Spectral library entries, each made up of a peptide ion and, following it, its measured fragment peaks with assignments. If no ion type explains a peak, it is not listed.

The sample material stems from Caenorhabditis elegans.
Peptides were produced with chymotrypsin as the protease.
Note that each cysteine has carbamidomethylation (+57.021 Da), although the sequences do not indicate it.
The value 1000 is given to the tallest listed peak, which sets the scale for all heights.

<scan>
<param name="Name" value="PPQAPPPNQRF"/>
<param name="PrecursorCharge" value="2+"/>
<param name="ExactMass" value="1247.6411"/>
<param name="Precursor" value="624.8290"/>
<productMz>166.086 167.118 195.113 198.124 226.119 297.156 305.162 323.172 366.215 394.210 491.262 576.302 644.317 661.344 690.369 741.370 758.396 838.422 855.449 909.458 926.486 1037.519 1054.544 1151.598</productMz>
<rel_int>37 33 61 69 258 179 60 180 112 164 34 48 25 107 37 80 381 113 1000 26 307 56 111 95</rel_int>
<assignment>"y1+" "a2+" "b2+" "int PQ-CO" "int PQ" "int PQA" "b3-H2O+" "b3+" "a4+" "b4+" "b5+" "y10++" "y5-NH3+" "y5+" "int PPPNQR" "y6-NH3+" "y6+" "y7-NH3+" "y7+" "b9-H2O+" "y8+" "y9-NH3+" "y9+" "y10+"</assignment>
</scan>
Estimated confidence: secure